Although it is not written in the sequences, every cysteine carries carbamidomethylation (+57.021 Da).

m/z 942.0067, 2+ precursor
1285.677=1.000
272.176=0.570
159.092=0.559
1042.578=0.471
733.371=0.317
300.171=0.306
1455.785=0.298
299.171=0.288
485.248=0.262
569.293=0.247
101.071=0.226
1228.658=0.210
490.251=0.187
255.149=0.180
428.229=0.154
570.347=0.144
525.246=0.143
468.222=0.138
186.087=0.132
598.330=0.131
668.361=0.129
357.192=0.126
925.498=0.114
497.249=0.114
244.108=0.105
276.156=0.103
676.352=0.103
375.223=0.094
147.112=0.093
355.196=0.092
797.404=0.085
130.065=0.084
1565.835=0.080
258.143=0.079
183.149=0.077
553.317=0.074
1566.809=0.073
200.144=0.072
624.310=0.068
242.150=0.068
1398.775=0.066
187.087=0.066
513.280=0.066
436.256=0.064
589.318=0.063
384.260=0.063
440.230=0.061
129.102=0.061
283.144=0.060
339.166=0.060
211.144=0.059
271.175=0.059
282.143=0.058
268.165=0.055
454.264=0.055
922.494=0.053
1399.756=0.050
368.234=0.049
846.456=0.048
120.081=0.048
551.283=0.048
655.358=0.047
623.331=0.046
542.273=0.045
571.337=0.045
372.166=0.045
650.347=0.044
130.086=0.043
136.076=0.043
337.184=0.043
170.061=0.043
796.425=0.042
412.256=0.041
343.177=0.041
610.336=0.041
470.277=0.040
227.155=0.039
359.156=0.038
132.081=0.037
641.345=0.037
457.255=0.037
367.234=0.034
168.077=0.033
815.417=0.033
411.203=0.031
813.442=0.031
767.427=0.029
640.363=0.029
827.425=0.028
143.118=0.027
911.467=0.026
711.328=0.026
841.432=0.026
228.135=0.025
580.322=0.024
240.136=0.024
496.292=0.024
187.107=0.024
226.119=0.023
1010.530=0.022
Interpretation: WLQGLGWVPIGSVDVEK (50%); alternatively WLQGIGWVPIGSVDVEK (50%)
Precursor neutral mass: 1881.999 Da
Fragment assignments under the best match: {"y12": 1285.677, "a2": 272.176, "W immonium": 159.092, "y10": 1042.578, "y7": 733.371, "b2": 300.171, "y14": 1455.785, "int. LQG": 299.171, "b4": 485.248, "int. PIGSVD": 569.293, "Q immonium": 101.071, "y11": 1228.658, "y4": 490.251, "b3": 428.229, "b4-NH3": 468.222, "int. QG": 186.087, "b5": 598.330, "int. LGW": 357.192, "y9-H2O": 925.498, "int. GW": 244.108, "y2": 276.156, "y6": 676.352, "y3": 375.223, "y1": 147.112, "int. PIGS": 355.196, "y15-H2O": 1565.835, "y2-H2O": 258.143, "int. PI-CO": 183.149, "y15-NH3": 1566.809, "int. LQ": 242.150, "y13": 1398.775, "y10-NH3²⁺": 513.280, "y5": 589.318, "int. GWVP": 440.230, "y1-H2O": 129.102, "int. PI": 211.144, "int. PIG": 268.165, "int. PIGSV": 454.264, "b8-H2O": 922.494, "y8": 846.456, "b6": 655.358, "y1-NH3": 130.086, "int. LQGL": 412.256, "int. GWV": 343.177, "int. GSVD": 359.156, "a4": 457.255, "int. VPIG": 367.234, "b3-NH3": 411.203, "a7": 813.442, "b7": 841.432, "int. GLG": 228.135, "b5-H2O": 580.322, "int. WVPI": 496.292, "int. SV": 187.107}

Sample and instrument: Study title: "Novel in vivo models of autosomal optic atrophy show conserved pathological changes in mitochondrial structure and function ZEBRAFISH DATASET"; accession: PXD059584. Sample species: Danio rerio. The sample: material: larval heads. The peptides come from proteins digested with trypsin. Instrument = Q Exactive. These are deconvoluted peaks, so an ion of higher charge, the precursor included, can appear at its 1+ m/z.